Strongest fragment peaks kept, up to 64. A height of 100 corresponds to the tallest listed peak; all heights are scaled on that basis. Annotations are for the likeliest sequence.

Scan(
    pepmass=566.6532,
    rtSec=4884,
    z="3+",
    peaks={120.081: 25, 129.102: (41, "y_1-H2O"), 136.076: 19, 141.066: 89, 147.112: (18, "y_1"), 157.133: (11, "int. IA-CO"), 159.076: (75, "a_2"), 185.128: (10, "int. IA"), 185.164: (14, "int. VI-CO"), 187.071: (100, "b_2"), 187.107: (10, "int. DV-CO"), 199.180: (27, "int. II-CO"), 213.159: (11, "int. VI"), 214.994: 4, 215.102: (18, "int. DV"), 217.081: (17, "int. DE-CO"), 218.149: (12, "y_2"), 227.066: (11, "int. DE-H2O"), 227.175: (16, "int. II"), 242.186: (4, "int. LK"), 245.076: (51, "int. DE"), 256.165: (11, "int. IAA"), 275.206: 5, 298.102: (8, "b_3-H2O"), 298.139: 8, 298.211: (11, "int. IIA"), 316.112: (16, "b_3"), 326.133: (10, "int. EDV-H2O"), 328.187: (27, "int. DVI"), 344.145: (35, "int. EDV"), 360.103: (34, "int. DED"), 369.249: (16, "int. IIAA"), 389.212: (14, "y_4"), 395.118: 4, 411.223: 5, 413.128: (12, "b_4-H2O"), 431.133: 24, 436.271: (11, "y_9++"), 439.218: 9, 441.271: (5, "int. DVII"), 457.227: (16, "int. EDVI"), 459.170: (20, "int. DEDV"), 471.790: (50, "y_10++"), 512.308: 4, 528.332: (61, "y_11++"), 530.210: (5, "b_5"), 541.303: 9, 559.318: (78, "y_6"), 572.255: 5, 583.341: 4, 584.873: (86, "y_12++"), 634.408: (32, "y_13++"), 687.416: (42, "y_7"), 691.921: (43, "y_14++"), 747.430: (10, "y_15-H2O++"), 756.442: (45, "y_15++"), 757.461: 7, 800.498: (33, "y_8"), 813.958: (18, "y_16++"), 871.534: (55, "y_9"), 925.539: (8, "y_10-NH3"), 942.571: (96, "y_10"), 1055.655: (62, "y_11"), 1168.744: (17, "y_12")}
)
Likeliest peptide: ADEDVIIAALKGLGNAK [secure]
Mods: none; Formula: C74H128N20O25; Calculated monoisotopic mass: 1696.9359 Da; Mass error: +1.1 ppm; Intensity explained: 87%; Bond coverage: 14 of 16; Neutral mass: 1696.938 Da; Stretches of unproven order: G12-L13, G14-N15

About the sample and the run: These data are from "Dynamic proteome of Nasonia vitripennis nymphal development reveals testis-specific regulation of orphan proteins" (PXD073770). Derived from Nasonia vitripennis. The digest was prepared with trypsin. The instrument used was Q Exactive HF.